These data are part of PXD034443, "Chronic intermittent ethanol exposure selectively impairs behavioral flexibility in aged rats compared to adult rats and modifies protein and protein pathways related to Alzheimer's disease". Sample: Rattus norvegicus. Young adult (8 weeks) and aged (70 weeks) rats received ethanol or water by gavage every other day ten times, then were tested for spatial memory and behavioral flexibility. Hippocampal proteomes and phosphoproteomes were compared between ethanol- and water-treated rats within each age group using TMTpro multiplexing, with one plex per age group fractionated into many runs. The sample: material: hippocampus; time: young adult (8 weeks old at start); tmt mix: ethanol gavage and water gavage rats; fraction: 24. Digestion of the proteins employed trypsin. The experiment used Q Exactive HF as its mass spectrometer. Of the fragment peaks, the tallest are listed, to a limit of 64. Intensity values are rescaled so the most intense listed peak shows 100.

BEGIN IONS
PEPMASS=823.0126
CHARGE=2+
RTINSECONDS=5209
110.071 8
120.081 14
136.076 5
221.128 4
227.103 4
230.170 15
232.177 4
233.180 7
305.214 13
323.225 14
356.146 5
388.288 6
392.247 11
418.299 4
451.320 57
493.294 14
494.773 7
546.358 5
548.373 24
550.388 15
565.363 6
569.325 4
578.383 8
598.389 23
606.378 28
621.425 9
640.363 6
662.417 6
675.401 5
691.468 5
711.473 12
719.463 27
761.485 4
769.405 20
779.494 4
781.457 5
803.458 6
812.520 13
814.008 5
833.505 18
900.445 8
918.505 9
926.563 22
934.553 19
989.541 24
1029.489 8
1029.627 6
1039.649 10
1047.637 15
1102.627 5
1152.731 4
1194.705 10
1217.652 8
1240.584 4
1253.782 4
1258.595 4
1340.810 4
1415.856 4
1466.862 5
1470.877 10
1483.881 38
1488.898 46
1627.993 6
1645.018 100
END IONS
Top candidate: [TMTpro]-STLINTLFK[TMTpro] (99%)
Chemical formula: C64[13C]14H131N13[15N]4O20 | Mass error: -0.1 ppm | Explained intensity: 53% | Bonds covered: 8 of 8 | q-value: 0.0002 | Observed mass: 1644.011 Da
Matched peaks: 120.08 is F immonium, 305.21 is intact tag, 392.25 is b1, 451.32 is y1, 493.29 is b2, 578.38 is a3, 598.39 is y2, 606.38 is b3, 691.47 is a4, 711.47 is y3, 719.46 is b4, 812.52 is y4, 814.01 is p-H2O^2+, 833.51 is b5, 926.56 is y5, 934.55 is b6, 1029.63 is b7-H2O, 1039.65 is y6, 1047.64 is b7, 1152.73 is y7, 1194.71 is b8, 1253.78 is y8, 1645.02 is p
Probable co-eluting peptide: [TMTpro]-LQEQNAIDMEIIVNPK[TMTpro] (3+, m/z 821.80): 546.36 is b2, 548.37 is y2, 662.42 is y3, 675.40 is b3, 761.49 is y4, 803.46 is b4